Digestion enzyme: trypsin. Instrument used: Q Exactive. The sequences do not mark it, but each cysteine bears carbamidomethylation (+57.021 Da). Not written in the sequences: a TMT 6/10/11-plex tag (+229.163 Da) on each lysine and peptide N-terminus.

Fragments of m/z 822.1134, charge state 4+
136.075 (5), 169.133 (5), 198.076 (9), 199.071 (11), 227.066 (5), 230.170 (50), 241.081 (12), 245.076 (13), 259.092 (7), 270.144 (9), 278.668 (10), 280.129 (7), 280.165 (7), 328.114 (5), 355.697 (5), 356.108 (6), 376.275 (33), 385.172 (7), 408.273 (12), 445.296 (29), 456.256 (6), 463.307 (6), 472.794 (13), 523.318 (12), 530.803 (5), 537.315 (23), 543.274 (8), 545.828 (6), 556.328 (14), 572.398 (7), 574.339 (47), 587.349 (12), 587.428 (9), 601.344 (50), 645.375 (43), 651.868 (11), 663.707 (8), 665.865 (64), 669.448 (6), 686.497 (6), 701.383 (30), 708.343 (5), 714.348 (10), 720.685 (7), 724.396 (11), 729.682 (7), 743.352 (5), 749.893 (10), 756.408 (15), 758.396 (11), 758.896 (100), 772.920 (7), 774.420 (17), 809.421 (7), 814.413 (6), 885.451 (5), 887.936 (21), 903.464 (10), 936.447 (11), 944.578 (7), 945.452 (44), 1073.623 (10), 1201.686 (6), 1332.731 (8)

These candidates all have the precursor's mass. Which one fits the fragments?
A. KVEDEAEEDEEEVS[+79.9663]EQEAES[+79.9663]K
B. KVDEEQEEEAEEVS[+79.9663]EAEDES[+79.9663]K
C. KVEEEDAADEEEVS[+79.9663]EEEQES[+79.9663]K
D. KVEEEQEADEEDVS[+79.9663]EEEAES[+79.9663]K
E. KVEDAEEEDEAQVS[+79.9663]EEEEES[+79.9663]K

The peptide is KVEEEQEADEEDVS[+79.9663]EEEAES[+79.9663]K (D). Matched b and y fragment ions: 6 for A, 5 for B, 10 for C, 17 for D and 5 for E.

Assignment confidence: 0.99
What each peak is:
758.896: b9++
665.865: b7++
230.170: intact tag
601.344: b6++
574.339: y3-H3PO4
945.452: b12++
645.375: y4-H3PO4
376.275: y1
701.383: b8++
445.296: y2-H3PO4
537.315: b5++
887.936: b11++
774.420: y5-H3PO4
245.076: internal DE
472.794: b4++
241.081: internal EE-H2O
408.273: b3++
936.447: b12-H2O++
749.893: b9-H2O++
1073.623: b5
903.464: y6-H3PO4
587.428: b1
543.274: y2
944.578: b4
259.092: internal EE
814.413: b10-H2O++
1201.686: b6
686.497: b2
743.352: y4
227.066: internal DE-H2O